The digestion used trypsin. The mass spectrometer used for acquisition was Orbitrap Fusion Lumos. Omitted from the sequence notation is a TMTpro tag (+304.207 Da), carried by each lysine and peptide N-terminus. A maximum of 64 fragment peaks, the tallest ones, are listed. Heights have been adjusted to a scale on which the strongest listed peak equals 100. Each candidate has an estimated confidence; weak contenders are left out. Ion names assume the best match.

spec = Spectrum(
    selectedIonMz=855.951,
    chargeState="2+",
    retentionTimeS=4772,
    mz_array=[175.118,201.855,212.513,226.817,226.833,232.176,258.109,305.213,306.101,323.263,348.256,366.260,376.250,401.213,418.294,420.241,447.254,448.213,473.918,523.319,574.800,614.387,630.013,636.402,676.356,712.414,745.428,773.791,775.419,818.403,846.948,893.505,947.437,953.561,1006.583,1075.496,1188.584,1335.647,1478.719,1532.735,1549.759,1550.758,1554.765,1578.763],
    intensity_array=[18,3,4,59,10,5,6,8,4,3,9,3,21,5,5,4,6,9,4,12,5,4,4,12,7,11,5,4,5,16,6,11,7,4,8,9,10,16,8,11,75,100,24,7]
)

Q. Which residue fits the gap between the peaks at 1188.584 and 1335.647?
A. The interval measures 147.063 and matches phenylalanine (F), residue mass 147.068.

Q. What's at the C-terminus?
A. Arginine, written R.

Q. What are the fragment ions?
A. {"175.118": "y(1)", "448.213": "y(4)", "818.403": "y(7)", "947.437": "y(8)", "1075.496": "y(9)", "1188.584": "y(10)", "1335.647": "y(11)", "376.250": "b(1)", "523.319": "b(2)", "636.402": "b(3)", "893.505": "b(5)", "1006.583": "b(6)", "348.256": "a(1)", "846.948": "p-H2O++", "305.213": "intact tag"}

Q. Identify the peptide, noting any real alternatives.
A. AFLQELQEASDR (99%)